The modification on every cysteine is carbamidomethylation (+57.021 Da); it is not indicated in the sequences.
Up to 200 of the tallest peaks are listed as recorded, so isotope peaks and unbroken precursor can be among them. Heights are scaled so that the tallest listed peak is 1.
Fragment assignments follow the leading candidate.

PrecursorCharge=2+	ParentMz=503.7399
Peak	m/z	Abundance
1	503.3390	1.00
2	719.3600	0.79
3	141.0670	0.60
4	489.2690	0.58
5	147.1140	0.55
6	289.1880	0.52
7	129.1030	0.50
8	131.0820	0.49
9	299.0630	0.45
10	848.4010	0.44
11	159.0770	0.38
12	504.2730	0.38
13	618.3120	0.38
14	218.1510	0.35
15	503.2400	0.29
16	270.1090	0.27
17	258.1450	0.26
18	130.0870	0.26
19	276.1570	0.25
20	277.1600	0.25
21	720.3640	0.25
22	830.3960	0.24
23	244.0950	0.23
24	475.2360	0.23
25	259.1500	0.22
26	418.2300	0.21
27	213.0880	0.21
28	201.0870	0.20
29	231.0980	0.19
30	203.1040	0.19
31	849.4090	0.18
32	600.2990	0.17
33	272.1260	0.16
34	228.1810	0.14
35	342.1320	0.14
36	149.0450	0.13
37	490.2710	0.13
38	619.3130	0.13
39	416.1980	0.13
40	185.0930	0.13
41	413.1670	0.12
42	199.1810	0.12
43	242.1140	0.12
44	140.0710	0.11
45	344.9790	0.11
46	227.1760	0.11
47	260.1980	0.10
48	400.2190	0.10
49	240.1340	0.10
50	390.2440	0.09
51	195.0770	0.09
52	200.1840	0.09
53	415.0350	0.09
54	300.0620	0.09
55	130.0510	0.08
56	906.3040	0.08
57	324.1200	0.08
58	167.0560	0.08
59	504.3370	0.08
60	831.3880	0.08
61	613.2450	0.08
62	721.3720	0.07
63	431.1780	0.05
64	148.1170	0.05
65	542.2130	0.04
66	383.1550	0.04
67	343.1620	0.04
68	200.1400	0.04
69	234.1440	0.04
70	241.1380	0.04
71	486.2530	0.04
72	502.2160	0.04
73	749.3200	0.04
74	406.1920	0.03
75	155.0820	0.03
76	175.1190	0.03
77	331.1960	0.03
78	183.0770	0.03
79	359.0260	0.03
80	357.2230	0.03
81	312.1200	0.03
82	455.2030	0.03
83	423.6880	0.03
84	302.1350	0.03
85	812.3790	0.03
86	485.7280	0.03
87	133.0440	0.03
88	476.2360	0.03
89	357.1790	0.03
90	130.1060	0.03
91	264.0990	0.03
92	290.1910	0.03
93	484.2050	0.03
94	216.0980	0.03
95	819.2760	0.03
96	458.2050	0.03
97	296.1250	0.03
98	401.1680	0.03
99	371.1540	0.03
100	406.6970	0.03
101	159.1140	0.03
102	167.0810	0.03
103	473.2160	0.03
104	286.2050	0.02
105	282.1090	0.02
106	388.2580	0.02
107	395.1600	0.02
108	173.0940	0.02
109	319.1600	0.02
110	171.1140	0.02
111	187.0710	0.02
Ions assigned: y_1 +K (147.1140), y_2 +A (218.1510), y_3 +A (289.1880), y_4 +E (418.2300), y_5 +A (489.2690), y_6 +E (618.3120), y_7 +T (719.3600), y_8 +E (848.4010), b_2 +GT (159.0770), y_1-H2O (129.1030), y_1-NH3 (130.0870), y_2-H2O (200.1400), y_4-H2O (400.2190), y_6-H2O (600.2990), y_8-H2O (830.3960), b_2-H2O (141.0670), b_3-H2O (270.1090), b_4-H2O (371.1540), a_2 (131.0820), EA-CO internal (173.0940), EA-H2O internal (183.0770), EA internal (201.0870), TE-CO internal (203.1040), TE-H2O internal (213.0880), TE internal (231.0980), AEA internal (272.1260), TEA internal (302.1350), AEAA internal (343.1620), EAEA internal (401.1680), ETEA internal (431.1780), y_1-H2O M+1 (130.1060), y_1 M+1 (148.1170), y_3 M+1 (290.1910), y_5 M+1 (490.2710), y_6 M+1 (619.3130), y_7 M+1 (720.3640), y_7 M+2 (721.3720), y_8 M+1 (849.4090)
Ranked matches:
1. GTETEAEAAK: very high
Molecular formula: C40H67N11O19 | Calculated monoisotopic mass: 1005.4615 Da | Explained intensity: 55% | Bond coverage: 8 of 9 | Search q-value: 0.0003 | Precursor neutral mass: 1005.465 Da | Stretches of unproven order: G1-T2

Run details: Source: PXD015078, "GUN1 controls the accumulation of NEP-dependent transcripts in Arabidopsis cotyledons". The biological source of the sample is Arabidopsis thaliana. Conditions of this sample: strain: Col-0; genotype: wild type; material: seedlings (cotyledons); treatment: none (no lincomycin); time: 6 days after sowing; extract: soluble protein fraction. Protein cleavage by trypsin. Acquisition was done on Q Exactive.